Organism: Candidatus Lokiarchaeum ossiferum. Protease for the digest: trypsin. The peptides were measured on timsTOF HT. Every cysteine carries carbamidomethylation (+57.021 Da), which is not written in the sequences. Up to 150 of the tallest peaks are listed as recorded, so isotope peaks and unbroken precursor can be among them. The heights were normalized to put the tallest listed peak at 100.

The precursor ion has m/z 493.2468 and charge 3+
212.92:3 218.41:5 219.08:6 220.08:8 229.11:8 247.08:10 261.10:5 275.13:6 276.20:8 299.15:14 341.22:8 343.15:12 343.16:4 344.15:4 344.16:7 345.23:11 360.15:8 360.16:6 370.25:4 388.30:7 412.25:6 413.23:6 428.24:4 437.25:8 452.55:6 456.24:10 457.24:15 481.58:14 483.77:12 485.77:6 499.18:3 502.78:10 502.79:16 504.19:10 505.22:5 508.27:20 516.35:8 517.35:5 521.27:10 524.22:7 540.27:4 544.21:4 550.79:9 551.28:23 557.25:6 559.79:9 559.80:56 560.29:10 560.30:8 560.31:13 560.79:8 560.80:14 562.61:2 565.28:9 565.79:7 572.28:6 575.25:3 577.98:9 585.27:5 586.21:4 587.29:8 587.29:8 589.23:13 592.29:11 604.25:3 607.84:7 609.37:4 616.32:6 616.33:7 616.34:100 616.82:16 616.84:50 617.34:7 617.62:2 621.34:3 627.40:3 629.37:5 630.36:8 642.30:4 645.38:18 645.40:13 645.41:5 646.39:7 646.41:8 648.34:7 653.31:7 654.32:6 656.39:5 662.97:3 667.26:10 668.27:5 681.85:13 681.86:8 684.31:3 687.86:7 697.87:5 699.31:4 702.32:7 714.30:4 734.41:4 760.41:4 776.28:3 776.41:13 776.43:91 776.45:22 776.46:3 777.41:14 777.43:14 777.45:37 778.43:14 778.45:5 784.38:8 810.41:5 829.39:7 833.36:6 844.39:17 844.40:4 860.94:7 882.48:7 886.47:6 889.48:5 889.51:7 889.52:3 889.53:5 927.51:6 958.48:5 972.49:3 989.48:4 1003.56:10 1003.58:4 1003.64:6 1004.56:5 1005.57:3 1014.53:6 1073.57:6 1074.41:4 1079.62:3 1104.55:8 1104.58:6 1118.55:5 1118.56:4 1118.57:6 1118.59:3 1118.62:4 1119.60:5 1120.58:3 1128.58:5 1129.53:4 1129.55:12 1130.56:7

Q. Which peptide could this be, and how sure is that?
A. {"DMIDNIMEQLKK": "confident"}

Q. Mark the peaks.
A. y3+ (388.30), y4+ (516.35), y5+ (645.40), y6+ (776.43), y7+ (889.51), y8+ (1003.56), y9+ (1118.59), y9++ (559.80), y10++ (616.34), y11++ (681.86), b2+ (247.08), b3+ (360.16), b5+ (589.23), b6+ (702.32), b7+ (833.36), y9-H2O++ (550.79), y9-NH3++ (551.28), y10-NH3++ (607.84), b6-H2O+ (684.31), a2+ (219.08), int(IDN) (343.16), int(QLK) (370.25), int(IDNI) (456.24), y4+ isotope (517.35), y10++ isotope (616.84), y10++ 2nd isotope (617.34), y5+ isotope (646.41), y8+ isotope (1004.56), y8+ 2nd isotope (1005.57)

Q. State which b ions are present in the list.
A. b2, b3, b5, b6 and b7.

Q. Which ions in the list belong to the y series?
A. y3, y4, y5, y6, y7, y8, y9, y10 and y11.